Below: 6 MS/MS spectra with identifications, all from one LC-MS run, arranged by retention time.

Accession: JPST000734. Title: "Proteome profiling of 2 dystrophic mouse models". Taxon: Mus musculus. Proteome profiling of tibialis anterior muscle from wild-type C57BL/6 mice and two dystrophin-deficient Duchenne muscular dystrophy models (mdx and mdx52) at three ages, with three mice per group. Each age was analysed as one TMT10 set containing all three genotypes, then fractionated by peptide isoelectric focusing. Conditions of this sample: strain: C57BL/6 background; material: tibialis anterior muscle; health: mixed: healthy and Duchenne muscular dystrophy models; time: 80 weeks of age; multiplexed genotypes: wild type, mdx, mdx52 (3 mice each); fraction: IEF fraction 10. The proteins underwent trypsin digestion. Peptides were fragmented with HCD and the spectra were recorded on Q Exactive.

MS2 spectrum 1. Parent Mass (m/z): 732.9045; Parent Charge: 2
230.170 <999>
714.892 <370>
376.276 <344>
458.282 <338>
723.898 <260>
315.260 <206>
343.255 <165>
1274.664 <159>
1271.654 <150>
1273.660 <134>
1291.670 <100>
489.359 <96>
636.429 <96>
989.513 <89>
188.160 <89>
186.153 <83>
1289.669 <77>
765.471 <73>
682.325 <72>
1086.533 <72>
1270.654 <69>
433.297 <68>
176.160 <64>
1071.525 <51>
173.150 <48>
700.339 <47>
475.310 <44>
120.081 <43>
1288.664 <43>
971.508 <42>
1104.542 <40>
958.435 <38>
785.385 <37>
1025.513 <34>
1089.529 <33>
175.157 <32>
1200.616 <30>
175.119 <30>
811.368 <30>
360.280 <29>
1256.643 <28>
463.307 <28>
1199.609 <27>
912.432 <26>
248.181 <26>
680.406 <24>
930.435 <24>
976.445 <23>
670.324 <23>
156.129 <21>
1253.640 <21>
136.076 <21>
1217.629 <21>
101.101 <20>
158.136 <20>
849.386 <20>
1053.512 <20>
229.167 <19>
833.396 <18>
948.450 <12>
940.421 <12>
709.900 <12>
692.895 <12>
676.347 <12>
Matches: {"[+229.1629]-ERFEFLK[+229.1629] and a potassium ion in place of a proton (+37.956 Da), position not fixed by the fragments": 0.90}
Organism: Mus musculus
Fragment ions:
230.170 <999> "tag ion"
714.892 <370> "none"
376.276 <344> "y(1)"
458.282 <338> "none"
723.898 <260> "p-H2O++"
315.260 <206> "none"
343.255 <165> "none"
1274.664 <159> "none"
1271.654 <150> "none"
1273.660 <134> "none"
1291.670 <100> "none"
489.359 <96> "y(2)"
636.429 <96> "y(3)"
989.513 <89> "none"
188.160 <89> "none"
186.153 <83> "none"
1289.669 <77> "none"
765.471 <73> "y(4)"
682.325 <72> "b(3)-H2O"
1086.533 <72> "none"
1270.654 <69> "none"
433.297 <68> "none"
176.160 <64> "none"
1071.525 <51> "b(6)-H2O"
173.150 <48> "none"
700.339 <47> "b(3)"
475.310 <44> "none"
120.081 <43> "imm. F"
1288.664 <43> "none"
971.508 <42> "none"
1104.542 <40> "none"
958.435 <38> "b(5)-H2O"
785.385 <37> "none"
1025.513 <34> "none"
1089.529 <33> "b(6)"
175.157 <32> "none"
1200.616 <30> "none"
175.119 <30> "none"
811.368 <30> "b(4)-H2O"
360.280 <29> "none"
1256.643 <28> "none"
463.307 <28> "none"
1199.609 <27> "none"
912.432 <26> "none"
248.181 <26> "none"
680.406 <24> "none"
930.435 <24> "none"
976.445 <23> "b(5)"
670.324 <23> "none"
156.129 <21> "none"
1253.640 <21> "none"
136.076 <21> "none"
1217.629 <21> "none"
101.101 <20> "none"
158.136 <20> "none"
849.386 <20> "none"
1053.512 <20> "none"
229.167 <19> "none"
833.396 <18> "none"
948.450 <12> "a(5)"
940.421 <12> "none"
709.900 <12> "none"
692.895 <12> "none"
676.347 <12> "none"

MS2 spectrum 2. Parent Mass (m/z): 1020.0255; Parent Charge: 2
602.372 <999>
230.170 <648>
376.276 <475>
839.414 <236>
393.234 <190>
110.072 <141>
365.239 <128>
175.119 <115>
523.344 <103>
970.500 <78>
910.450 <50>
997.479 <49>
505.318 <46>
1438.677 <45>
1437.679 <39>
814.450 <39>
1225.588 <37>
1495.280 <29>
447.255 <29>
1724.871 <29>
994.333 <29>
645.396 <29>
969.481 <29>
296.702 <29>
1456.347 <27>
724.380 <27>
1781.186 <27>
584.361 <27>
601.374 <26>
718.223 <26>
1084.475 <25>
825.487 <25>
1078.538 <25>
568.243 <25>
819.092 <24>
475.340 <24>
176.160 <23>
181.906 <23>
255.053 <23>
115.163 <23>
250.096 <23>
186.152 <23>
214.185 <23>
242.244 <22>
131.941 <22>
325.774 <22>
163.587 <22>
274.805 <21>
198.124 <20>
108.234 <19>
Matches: {"[+229.1629]-YLW[+31.9898]DASVEPDPEK[+229.1629]": 0.90}
Formula: C87[13C]8H141N17[15N]2O30
Organism: Mus musculus
Residues whose order the peaks leave open: L2-W3, V7-E8, P9-D10
Fragment ions:
602.372 <999> "y(3)"
230.170 <648> "tag ion"
376.276 <475> "y(1)"
839.414 <236> "b(4)"
393.234 <190> "b(1)"
110.072 <141> "none"
365.239 <128> "a(1)"
175.119 <115> "none"
523.344 <103> "none"
970.500 <78> "none"
910.450 <50> "b(5)"
997.479 <49> "b(6)"
505.318 <46> "y(2)"
1438.677 <45> "b(10) M+1"
1437.679 <39> "b(10)"
814.450 <39> "y(5)"
1225.588 <37> "b(8)"
1495.280 <29> "none"
447.255 <29> "none"
1724.871 <29> "none"
994.333 <29> "none"
645.396 <29> "none"
969.481 <29> "a(6)"
296.702 <29> "none"
1456.347 <27> "none"
724.380 <27> "b(3)"
1781.186 <27> "none"
584.361 <27> "y(3)-H2O"
601.374 <26> "none"
718.223 <26> "none"
1084.475 <25> "none"
825.487 <25> "none"
1078.538 <25> "b(7)-H2O"
568.243 <25> "none"
819.092 <24> "none"
475.340 <24> "none"
176.160 <23> "none"
181.906 <23> "none"
255.053 <23> "none"
115.163 <23> "none"
250.096 <23> "none"
186.152 <23> "none"
214.185 <23> "none"
242.244 <22> "none"
131.941 <22> "none"
325.774 <22> "none"
163.587 <22> "none"
274.805 <21> "none"
198.124 <20> "none"
108.234 <19> "none"

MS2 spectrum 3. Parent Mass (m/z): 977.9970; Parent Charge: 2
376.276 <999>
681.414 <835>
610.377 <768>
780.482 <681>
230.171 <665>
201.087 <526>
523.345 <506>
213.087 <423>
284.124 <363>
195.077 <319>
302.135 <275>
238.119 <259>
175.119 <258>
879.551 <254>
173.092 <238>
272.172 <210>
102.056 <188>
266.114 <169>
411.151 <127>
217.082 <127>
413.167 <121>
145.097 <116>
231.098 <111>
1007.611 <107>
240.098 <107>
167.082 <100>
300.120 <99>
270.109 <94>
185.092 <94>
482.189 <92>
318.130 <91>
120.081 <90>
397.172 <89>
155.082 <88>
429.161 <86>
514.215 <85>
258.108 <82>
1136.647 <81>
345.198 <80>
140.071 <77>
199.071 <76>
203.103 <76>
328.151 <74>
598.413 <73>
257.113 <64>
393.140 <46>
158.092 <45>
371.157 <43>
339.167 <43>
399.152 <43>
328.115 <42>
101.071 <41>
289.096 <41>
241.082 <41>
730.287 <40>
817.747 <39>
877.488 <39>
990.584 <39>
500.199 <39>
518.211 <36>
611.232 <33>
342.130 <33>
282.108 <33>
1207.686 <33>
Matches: {"ETAETDTAEQVVASFK[+229.1629]": 0.99}
Formula: C81[13C]4H136N19[15N]O32
Organism: Mus musculus
Residues whose order the peaks leave open: E1-T2, E4-T7
Fragment ions:
376.276 <999> "y(1)"
681.414 <835> "y(4)"
610.377 <768> "y(3)"
780.482 <681> "y(5)"
230.171 <665> "tag ion"
201.087 <526> "int(AE)"
523.345 <506> "y(2)"
213.087 <423> "b(2)-H2O"
284.124 <363> "b(3)-H2O"
195.077 <319> "none"
302.135 <275> "b(3)"
238.119 <259> "none"
175.119 <258> "none"
879.551 <254> "y(6)"
173.092 <238> "int(TA)"
272.172 <210> "none"
102.056 <188> "a(1)"
266.114 <169> "none"
411.151 <127> "none"
217.082 <127> "int(TD)"
413.167 <121> "b(4)-H2O"
145.097 <116> "int(TA-CO)"
231.098 <111> "b(2)"
1007.611 <107> "y(7)"
240.098 <107> "int(EQ-H2O)"
167.082 <100> "none"
300.120 <99> "int(TDT-H2O)"
270.109 <94> "none"
185.092 <94> "none"
482.189 <92> "none"
318.130 <91> "int(TDT)"
120.081 <90> "imm. F"
397.172 <89> "none"
155.082 <88> "int(TA-H2O)"
429.161 <86> "none"
514.215 <85> "b(5)-H2O"
258.108 <82> "int(EQ)"
1136.647 <81> "y(8)"
345.198 <80> "none"
140.071 <77> "none"
199.071 <76> "int(TD-H2O)"
203.103 <76> "a(2)"
328.151 <74> "none"
598.413 <73> "none"
257.113 <64> "none"
393.140 <46> "none"
158.092 <45> "none"
371.157 <43> "none"
339.167 <43> "none"
399.152 <43> "none"
328.115 <42> "none"
101.071 <41> "imm. Q"
289.096 <41> "none"
241.082 <41> "none"
730.287 <40> "b(7)-H2O"
817.747 <39> "none"
877.488 <39> "none"
990.584 <39> "y(7)-NH3"
500.199 <39> "none"
518.211 <36> "none"
611.232 <33> "none"
342.130 <33> "none"
282.108 <33> "none"
1207.686 <33> "y(9)"

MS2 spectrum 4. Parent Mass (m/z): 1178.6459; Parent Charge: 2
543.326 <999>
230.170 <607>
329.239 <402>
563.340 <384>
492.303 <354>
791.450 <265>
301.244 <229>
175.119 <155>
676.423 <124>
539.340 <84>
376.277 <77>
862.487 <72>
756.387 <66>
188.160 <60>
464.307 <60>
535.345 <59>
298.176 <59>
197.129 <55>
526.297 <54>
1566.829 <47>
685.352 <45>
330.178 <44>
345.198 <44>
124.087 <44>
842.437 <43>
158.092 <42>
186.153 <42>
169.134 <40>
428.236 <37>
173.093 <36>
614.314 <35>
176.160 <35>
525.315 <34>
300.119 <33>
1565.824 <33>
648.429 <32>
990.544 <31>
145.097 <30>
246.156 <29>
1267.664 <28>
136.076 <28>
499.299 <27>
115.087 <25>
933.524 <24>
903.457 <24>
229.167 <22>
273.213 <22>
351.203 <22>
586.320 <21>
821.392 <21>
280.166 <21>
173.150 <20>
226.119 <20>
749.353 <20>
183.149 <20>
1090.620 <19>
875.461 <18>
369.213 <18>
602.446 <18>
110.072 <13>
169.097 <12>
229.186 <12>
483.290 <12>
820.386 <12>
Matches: {"[+229.1629]-VYAIN[+0.9840]AAGVGPASLPSDPVTAR": 0.99}
Formula: C102[13C]4H171N26[15N]O33
Organism: Mus musculus
Residues whose order the peaks leave open: G10-L14, P15-D17, P18-T20
Fragment ions:
543.326 <999> "y(5)"
230.170 <607> "tag ion"
329.239 <402> "b(1)"
563.340 <384> "b(3)"
492.303 <354> "b(2)"
791.450 <265> "b(5)"
301.244 <229> "a(1)"
175.119 <155> "y(1)"
676.423 <124> "b(4)"
539.340 <84> "none"
376.277 <77> "none"
862.487 <72> "b(6)"
756.387 <66> "none"
188.160 <60> "none"
464.307 <60> "a(2)"
535.345 <59> "a(3)"
298.176 <59> "int(SLP)"
197.129 <55> "int(PV)"
526.297 <54> "y(5)-NH3"
1566.829 <47> "y(17) M+1"
685.352 <45> "none"
330.178 <44> "y(3)-NH3"
345.198 <44> "none"
124.087 <44> "none"
842.437 <43> "y(8)"
158.092 <42> "y(1)-NH3"
186.153 <42> "none"
169.134 <40> "int(PV-CO)"
428.236 <37> "none"
173.093 <36> "int(TA)"
614.314 <35> "none"
176.160 <35> "none"
525.315 <34> "y(5)-H2O"
300.119 <33> "int(PSD)"
1565.824 <33> "y(17)"
648.429 <32> "a(4)"
990.544 <31> "b(8)"
145.097 <30> "int(TA-CO)"
246.156 <29> "y(2)"
1267.664 <28> "y(13)"
136.076 <28> "imm. Y"
499.299 <27> "none"
115.087 <25> "none"
933.524 <24> "b(7)"
903.457 <24> "none"
229.167 <22> "none"
273.213 <22> "none"
351.203 <22> "none"
586.320 <21> "none"
821.392 <21> "none"
280.166 <21> "int(SLP-H2O)"
173.150 <20> "none"
226.119 <20> "int(GPA)"
749.353 <20> "none"
183.149 <20> "none"
1090.620 <19> "none"
875.461 <18> "none"
369.213 <18> "int(PASL)"
602.446 <18> "none"
110.072 <13> "none"
169.097 <12> "int(PA)"
229.186 <12> "none"
483.290 <12> "none"
820.386 <12> "none"

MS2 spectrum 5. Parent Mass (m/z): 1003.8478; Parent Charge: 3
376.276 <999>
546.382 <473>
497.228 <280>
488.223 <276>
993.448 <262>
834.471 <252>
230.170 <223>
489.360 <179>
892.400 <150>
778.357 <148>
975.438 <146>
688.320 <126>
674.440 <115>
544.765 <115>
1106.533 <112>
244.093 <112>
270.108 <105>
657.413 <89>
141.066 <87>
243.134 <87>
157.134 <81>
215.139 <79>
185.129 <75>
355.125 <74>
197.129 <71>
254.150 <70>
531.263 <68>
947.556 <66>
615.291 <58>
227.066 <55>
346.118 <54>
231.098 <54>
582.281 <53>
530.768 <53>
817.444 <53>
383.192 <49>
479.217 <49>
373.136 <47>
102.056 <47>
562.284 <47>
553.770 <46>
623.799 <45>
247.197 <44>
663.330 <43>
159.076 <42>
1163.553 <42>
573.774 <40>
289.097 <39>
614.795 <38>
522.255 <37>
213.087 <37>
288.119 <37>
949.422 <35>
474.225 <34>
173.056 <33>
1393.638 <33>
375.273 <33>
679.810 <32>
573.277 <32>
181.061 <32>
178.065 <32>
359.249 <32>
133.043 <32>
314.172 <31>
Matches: {"[+229.1629]-W[+31.9898]NTDNTLGTEIAIEDQIC[+57.0215]QGLK[+229.1629]": 0.90}
Formula: C123[13C]8H211N31[15N]2O45S
Organism: Mus musculus
Residues whose order the peaks leave open: W1-N2, T9-E10, I11-Q16
Fragment ions:
376.276 <999> "y(1)"
546.382 <473> "y(3)"
497.228 <280> "none"
488.223 <276> "none"
993.448 <262> "b(6)"
834.471 <252> "y(5)"
230.170 <223> "tag ion"
489.360 <179> "y(2)"
892.400 <150> "b(5)"
778.357 <148> "b(4)"
975.438 <146> "b(6)-H2O"
688.320 <126> "none"
674.440 <115> "y(4)"
544.765 <115> "none"
1106.533 <112> "b(7)"
244.093 <112> "int(DQ)"
270.108 <105> "int(GTE-H2O)"
657.413 <89> "y(4)-NH3"
141.066 <87> "int(GT-H2O)"
243.134 <87> "int(EI)"
157.134 <81> "int(IA-CO)"
215.139 <79> "int(TL)"
185.129 <75> "int(IA)"
355.125 <74> "int(EDQ-H2O)"
197.129 <71> "int(TL-H2O)"
254.150 <70> "none"
531.263 <68> "none"
947.556 <66> "y(6)"
615.291 <58> "none"
227.066 <55> "none"
346.118 <54> "int(C[+57.0215]QG)"
231.098 <54> "int(TE)"
582.281 <53> "none"
530.768 <53> "none"
817.444 <53> "y(5)-NH3"
383.192 <49> "none"
479.217 <49> "none"
373.136 <47> "int(EDQ)"
102.056 <47> "imm. E"
562.284 <47> "b(2)"
553.770 <46> "none"
623.799 <45> "none"
247.197 <44> "none"
663.330 <43> "b(3)"
159.076 <42> "int(GT)"
1163.553 <42> "b(8)"
573.774 <40> "none"
289.097 <39> "int(C[+57.0215]Q)"
614.795 <38> "none"
522.255 <37> "none"
213.087 <37> "int(TE-H2O)"
288.119 <37> "int(GTE)"
949.422 <35> "none"
474.225 <34> "none"
173.056 <33> "none"
1393.638 <33> "b(10)"
375.273 <33> "none"
679.810 <32> "none"
573.277 <32> "none"
181.061 <32> "none"
178.065 <32> "none"
359.249 <32> "y(1)-NH3"
133.043 <32> "imm. C(cam)"
314.172 <31> "int(EIA)"

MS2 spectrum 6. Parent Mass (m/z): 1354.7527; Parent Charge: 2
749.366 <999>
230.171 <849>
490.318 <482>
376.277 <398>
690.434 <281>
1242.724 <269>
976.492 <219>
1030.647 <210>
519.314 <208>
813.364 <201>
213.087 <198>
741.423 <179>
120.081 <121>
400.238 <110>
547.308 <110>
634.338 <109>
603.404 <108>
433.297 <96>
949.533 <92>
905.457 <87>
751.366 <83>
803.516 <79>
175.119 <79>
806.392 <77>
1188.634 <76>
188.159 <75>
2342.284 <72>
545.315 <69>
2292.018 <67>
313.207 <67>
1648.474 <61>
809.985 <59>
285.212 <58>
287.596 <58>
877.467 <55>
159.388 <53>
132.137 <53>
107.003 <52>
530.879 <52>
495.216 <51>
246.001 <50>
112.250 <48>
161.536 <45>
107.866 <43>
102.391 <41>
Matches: {"[+229.1629]-M[+15.9949]SFSN[+0.9840]GVAVLTIPDVQISLGGK[+229.1629]": 0.90}
Formula: C115[13C]8H204N26[15N]2O37S
Organism: Mus musculus
Residues whose order the peaks leave open: M1-N5, G6-I12, P13-D14, V15-Q16
Fragment ions:
749.366 <999> "b(5)-CH4SO"
230.171 <849> "tag ion"
490.318 <482> "y(3)"
376.277 <398> "y(1)"
690.434 <281> "y(5)"
1242.724 <269> "y(10)"
976.492 <219> "b(8)-CH4SO"
1030.647 <210> "y(8)"
519.314 <208> "none"
813.364 <201> "b(5)"
213.087 <198> "none"
741.423 <179> "none"
120.081 <121> "imm. F"
400.238 <110> "b(2)-CH4SO"
547.308 <110> "b(3)-CH4SO"
634.338 <109> "b(4)-CH4SO"
603.404 <108> "y(4)"
433.297 <96> "y(2)"
949.533 <92> "none"
905.457 <87> "b(7)-CH4SO"
751.366 <83> "none"
803.516 <79> "y(6)"
175.119 <79> "none"
806.392 <77> "b(6)-CH4SO"
1188.634 <76> "none"
188.159 <75> "none"
2342.284 <72> "none"
545.315 <69> "none"
2292.018 <67> "none"
313.207 <67> "none"
1648.474 <61> "none"
809.985 <59> "none"
285.212 <58> "none"
287.596 <58> "none"
877.467 <55> "none"
159.388 <53> "none"
132.137 <53> "none"
107.003 <52> "none"
530.879 <52> "none"
495.216 <51> "none"
246.001 <50> "none"
112.250 <48> "none"
161.536 <45> "none"
107.866 <43> "none"
102.391 <41> "none"